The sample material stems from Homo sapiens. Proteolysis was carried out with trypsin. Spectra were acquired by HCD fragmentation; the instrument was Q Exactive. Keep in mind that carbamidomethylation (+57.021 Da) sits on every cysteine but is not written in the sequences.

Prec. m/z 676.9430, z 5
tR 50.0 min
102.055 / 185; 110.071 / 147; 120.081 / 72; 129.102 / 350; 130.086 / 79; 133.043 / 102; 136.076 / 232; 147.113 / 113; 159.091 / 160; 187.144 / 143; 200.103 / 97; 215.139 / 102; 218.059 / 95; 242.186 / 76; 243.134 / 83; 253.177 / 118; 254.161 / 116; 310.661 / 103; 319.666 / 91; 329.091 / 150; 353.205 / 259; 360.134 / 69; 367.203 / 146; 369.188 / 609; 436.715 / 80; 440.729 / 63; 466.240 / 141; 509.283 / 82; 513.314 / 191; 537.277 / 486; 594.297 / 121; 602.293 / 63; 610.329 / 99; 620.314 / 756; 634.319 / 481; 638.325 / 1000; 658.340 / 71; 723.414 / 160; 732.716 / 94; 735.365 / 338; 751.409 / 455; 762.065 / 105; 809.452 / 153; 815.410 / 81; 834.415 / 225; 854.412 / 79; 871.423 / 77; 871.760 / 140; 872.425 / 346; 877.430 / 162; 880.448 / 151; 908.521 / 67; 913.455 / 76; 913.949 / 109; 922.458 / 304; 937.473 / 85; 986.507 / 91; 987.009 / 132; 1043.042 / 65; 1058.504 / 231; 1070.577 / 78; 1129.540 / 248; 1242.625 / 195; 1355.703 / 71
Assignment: RPDPATIEGCAQLKPNNYLLAWHTPFNEK, 0.99
Chemical formula: C152H230N42O44S | Theoretical neutral mass: 3379.6772 Da | Mass error: +0.4 ppm | Intensity explained: 87% | From protein: Inactive ADP-ribosyltransferase ARH2 (ADPRHL1, Q8NDY3) | Residues: 98-126 | Organism: Homo sapiens | Order taken from the database: R1-P2, A11-Q12, P15-Y18, P25-E28
Assigned peaks:
m/z 102.06: imm(E)
m/z 110.07: imm(H)
m/z 120.08: imm(F)
m/z 129.10: y1-18
m/z 130.09: y1-17
m/z 133.04: imm(C(cam))
m/z 136.08: imm(Y)
m/z 147.11: y1
m/z 159.09: imm(W)
m/z 187.14: internal TI-28
m/z 200.10: internal AQ
m/z 215.14: internal TI
m/z 218.06: internal GC
m/z 242.19: internal LK
m/z 243.13: internal IE
m/z 254.16: b2
m/z 310.66: b6-18(2+)
m/z 319.67: b6(2+)
m/z 360.13: internal CAQ
m/z 367.20: b7-18(2+)
m/z 369.19: b3
m/z 436.72: y7(2+)
m/z 440.73: b8(2+)
m/z 466.24: b4
m/z 509.28: a5
m/z 537.28: b5
m/z 602.29: internal PNNYL
m/z 610.33: a6
m/z 620.31: b6-18
m/z 634.32: y5
m/z 638.33: b6
m/z 723.41: a7
m/z 735.37: y6
m/z 751.41: b7
m/z 762.07: y19(3+)
m/z 815.41: y20(3+)
m/z 834.42: y21(3+)
m/z 854.41: y7-18
m/z 872.43: y7
m/z 877.43: y22(3+)
m/z 880.45: b8
m/z 913.46: y15-18(2+)
m/z 913.95: y15-17(2+)
m/z 922.46: y15(2+)
m/z 937.47: b9
m/z 986.51: y16(2+)
m/z 987.01: y16(2+) isotope
m/z 1043.04: y17(2+)
m/z 1058.50: y8
m/z 1129.54: y9
m/z 1242.63: y10
m/z 1355.70: y11